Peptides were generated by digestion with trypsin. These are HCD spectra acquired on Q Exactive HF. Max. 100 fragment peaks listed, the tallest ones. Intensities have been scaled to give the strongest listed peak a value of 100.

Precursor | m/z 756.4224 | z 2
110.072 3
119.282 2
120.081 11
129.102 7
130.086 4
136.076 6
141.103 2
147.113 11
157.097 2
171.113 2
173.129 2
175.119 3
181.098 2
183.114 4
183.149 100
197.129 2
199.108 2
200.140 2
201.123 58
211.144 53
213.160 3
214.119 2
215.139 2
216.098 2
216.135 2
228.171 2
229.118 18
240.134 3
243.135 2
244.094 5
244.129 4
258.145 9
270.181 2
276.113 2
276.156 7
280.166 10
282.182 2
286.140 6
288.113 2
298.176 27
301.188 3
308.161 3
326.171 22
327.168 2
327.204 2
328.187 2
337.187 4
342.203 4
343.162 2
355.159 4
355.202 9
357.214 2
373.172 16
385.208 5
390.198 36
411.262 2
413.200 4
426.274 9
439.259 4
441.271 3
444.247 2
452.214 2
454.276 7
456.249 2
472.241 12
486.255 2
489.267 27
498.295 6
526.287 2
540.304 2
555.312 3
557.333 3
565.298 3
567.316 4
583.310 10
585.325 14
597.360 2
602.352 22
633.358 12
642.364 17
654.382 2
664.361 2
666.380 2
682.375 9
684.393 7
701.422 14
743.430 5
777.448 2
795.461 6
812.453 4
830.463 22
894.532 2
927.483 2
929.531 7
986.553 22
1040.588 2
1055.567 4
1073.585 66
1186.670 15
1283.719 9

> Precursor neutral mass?
1510.830 Da, which is the difference m/z − 1.00728 multiplied by 2.

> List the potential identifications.
DLPLSGVEVLVNEK (prob. 0.99)

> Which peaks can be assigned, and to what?
* 183.149 = int(LP-CO)
* 1073.585 = y(10)
* 201.123 = a(2)
* 211.144 = int(LP)
* 390.198 = y(3)
* 489.267 = y(4)
* 298.176 = a(3)
* 326.171 = b(3)
* 602.352 = y(5)
* 986.553 = y(9)
* 830.463 = y(7)
* 229.118 = b(2)
* 642.364 = y(12)(2+)
* 373.172 = y(3)-NH3
* 1186.670 = y(11)
* 585.325 = y(5)-NH3
* 701.422 = y(6)
* 633.358 = y(12)-H2O(2+)
* 472.241 = y(4)-NH3
* 147.113 = y(1)
* 583.310 = b(6)
* 258.145 = y(2)-H2O
* 426.274 = int(VLVN)
* 682.375 = b(7)
* 1283.719 = y(12)
* 129.102 = y(1)-H2O
* 684.393 = y(6)-NH3
* 276.156 = y(2)
* 929.531 = y(8)
* 498.295 = a(5)
* 286.140 = int(GVE)
* 385.208 = int(GVEV)
* 244.094 = int(NE)
* 342.203 = int(EVL)
* 130.086 = y(1)-NH3
* 439.259 = b(4)
* 1055.567 = y(10)-H2O
* 244.129 = int(SGV)
* 812.453 = y(7)-H2O
* 565.298 = b(6)-H2O
* 555.312 = a(6)
* 213.160 = int(VL)
* 308.161 = b(3)-H2O
* 441.271 = int(VEVL)
* 327.204 = int(LVN)
* 526.287 = b(5)
* 411.262 = a(4)
* 343.162 = int(VNE)
* 157.097 = int(GV)
* 654.382 = a(7)
* 328.187 = int(VEV)
* 214.119 = int(VN)
* 216.098 = int(NE-CO)
* 456.249 = int(LVNE)
* 664.361 = b(7)-H2O
* 357.214 = int(LSGV)

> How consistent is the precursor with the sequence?
By calculation the m/z is 756.4194, which means an error of +3.9 ppm.

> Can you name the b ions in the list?
b2, b3, b4, b5, b6 and b7.